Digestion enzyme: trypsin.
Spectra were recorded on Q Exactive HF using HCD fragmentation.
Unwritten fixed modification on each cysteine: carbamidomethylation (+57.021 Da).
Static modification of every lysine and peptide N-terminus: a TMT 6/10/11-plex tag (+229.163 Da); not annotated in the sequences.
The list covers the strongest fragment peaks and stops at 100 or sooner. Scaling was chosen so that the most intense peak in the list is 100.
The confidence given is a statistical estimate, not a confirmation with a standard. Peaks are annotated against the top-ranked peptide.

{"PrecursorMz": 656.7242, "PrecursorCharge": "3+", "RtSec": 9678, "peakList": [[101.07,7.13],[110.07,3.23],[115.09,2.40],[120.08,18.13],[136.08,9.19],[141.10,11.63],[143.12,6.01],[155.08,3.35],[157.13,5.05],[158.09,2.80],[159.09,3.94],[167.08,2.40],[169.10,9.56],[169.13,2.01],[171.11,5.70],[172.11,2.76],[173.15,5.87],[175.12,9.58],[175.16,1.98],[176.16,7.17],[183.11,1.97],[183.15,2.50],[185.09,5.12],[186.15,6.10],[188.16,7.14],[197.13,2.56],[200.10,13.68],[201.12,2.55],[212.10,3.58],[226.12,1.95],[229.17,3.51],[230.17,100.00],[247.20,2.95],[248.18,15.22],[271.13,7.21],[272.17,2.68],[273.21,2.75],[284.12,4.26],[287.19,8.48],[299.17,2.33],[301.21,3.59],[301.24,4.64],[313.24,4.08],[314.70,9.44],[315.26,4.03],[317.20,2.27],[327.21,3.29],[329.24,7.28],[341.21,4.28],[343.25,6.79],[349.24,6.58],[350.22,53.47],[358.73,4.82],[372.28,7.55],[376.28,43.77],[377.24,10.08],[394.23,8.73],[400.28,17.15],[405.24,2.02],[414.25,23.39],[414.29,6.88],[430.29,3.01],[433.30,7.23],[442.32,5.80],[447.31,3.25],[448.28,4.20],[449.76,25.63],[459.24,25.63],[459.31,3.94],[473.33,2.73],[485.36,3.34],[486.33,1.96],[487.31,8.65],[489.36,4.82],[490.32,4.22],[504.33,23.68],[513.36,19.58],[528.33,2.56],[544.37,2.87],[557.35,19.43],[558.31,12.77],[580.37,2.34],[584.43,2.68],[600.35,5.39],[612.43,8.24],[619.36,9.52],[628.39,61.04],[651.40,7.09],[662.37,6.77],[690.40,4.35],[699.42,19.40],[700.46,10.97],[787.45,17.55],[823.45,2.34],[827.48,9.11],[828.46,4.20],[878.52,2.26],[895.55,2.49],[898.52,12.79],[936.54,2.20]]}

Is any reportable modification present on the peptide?
No modifications to list.

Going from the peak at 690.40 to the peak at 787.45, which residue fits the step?
Taking the difference yields 97.05, in agreement with proline (P), residue mass 97.05.

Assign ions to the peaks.
376.28 y1; 504.33 y2; 619.36 y3; 690.40 y4; 787.45 y5; 394.23 y5^2+; 329.24 b1; 442.32 b2; 557.35 b3; 628.39 b4; 699.42 b5; 827.48 b6; 898.52 b7; 486.33 y2-18; 487.31 y2-17; 662.37 y11-17^2+; 301.24 a1; 284.12 internal-PAD; 299.17 internal-QAV; 101.07 Imm-Q; 230.17 intact tag

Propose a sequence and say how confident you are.
VIDAAQAVAIPADQK
Probability correct: 99%
Not ruled out: none
Likely interfering peptide: FIGDAFGK, 2+, precursor 656.89. Ions: 433.30 y2; 490.32 b2; 580.37 y3; 651.40 y4; 823.45 y6; 936.54 y7